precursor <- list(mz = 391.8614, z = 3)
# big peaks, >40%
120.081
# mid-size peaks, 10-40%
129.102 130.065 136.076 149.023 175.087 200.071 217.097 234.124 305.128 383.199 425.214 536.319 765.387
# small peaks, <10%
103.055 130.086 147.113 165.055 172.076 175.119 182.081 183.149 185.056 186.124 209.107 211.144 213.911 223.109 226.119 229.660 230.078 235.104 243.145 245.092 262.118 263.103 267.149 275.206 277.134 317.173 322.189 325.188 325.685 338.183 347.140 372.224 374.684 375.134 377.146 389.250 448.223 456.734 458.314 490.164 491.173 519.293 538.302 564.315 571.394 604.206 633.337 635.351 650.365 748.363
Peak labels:
120.081  imm(F)
129.102  y1-H2O
130.086  y1-NH3
147.113  y1
230.078  int(DN)
234.124  a2
243.145  int(NK)
245.092  b2-NH3
262.118  b2
263.103  int(FD)
275.206  y2
317.173  y5-NH3 2+
325.685  y5 2+
372.224  y3-NH3
374.684  y6-NH3 2+
377.146  int(FDN)
383.199  y6 2+
389.250  y3
448.223  y7-NH3 2+
456.734  y7 2+
519.293  y4-NH3
536.319  y4
633.337  y5-NH3
650.365  y5
748.363  y6-NH3
765.387  y6
Proposed peptides:
- NFFDNFNKK: 99%
Modifications: none
Elemental formula: C55H76N14O15
Error: +0.8 ppm
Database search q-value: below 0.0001
Source protein: YceI-like domain protein (HCBAA847_2166, A0AAI8MQV1)
Location: 90-98
Protein's organism: Helicobacter cinaedi
Observed mass: 1172.562 Da

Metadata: The sample under study is from Helicobacter cinaedi CCUG 18818 = ATCC BAA-847. Experimental condition: strain: ATCC BAA-847. Protease for the digest: trypsin. MS used: Q Exactive HF.